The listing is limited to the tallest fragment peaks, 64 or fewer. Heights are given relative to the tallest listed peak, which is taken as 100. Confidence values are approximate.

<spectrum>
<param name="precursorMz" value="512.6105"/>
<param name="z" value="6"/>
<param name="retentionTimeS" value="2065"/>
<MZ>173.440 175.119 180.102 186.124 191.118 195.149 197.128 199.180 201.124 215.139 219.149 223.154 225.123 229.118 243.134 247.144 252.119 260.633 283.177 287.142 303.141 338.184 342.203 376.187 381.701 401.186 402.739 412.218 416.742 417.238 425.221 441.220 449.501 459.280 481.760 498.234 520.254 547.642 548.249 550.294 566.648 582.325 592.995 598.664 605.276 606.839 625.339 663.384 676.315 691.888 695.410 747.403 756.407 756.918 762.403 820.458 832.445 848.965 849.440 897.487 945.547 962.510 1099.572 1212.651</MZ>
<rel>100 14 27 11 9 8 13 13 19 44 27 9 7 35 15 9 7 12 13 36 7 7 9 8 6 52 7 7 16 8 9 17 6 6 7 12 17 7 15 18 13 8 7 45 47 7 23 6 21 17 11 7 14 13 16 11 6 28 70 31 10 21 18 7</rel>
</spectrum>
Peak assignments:
- 175.119: y1 +R
- 441.220: y3 +HE
- 625.339: y5 +IA
- 762.403: y6 +H
- 381.701: y6++
- 849.440: y7 +S
- 425.221: y7++
- 962.510: y8 +I
- 481.760: y8++
- 1099.572: y9 +H
- 550.294: y9++
- 1212.651: y10 +L
- 606.839: y10++
- 663.384: y11++ +L
- 691.888: y12++ +G
- 756.407: y13++ +E
- 820.458: y14++ +K
- 848.965: y15++ +G
- 897.487: y16++ +P
- 598.664: y16+++
- 287.142: b2 +[Delta:H(2)C(2)]-IM[Oxidation]
- 401.186: b3 +N
- 548.249: b4 +F
- 605.276: b5 +G
- 676.315: b6 +A
- 747.403: y13-H2O++
- 186.124: internal-GK
- 201.124: internal-IS
- 215.139: internal-EI-CO
- 219.149: internal-FV-CO
- 225.123: internal-EI-H2O
- 229.118: internal-VE
- 243.134: internal-EI
- 247.144: internal-FV
- 283.177: internal-PGK
- 338.184: internal-HIS
- 342.203: internal-VEI
- 376.187: internal-FVE
- 412.218: internal-PGKE
- 582.325: internal-PGKEGL
Best candidate: [Delta:H(2)C(2)]-IM[Oxidation]NFGAFVEILPGKEGLLHISHIAHER
Certainty: high
Modifications: an acetaldehyde adduct on the N-terminus and oxidation on M2
Theoretical neutral mass: 3069.6222 Da
Precursor mass error: -0.9 ppm
Share of listed intensity explained: 70%
Backbone bonds with an ion: 19 of 26
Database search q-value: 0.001
Taxon: Clostridioides difficile

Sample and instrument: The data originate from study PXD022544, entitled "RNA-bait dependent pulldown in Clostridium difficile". Sample from Clostridioides difficile 630. The sample: strain: 630; material: cell lysate; extract: RNA-bait pull-down eluate (streptavidin beads). The protease used was trypsin. Precursors were fragmented using HCD; instrument: Orbitrap Fusion.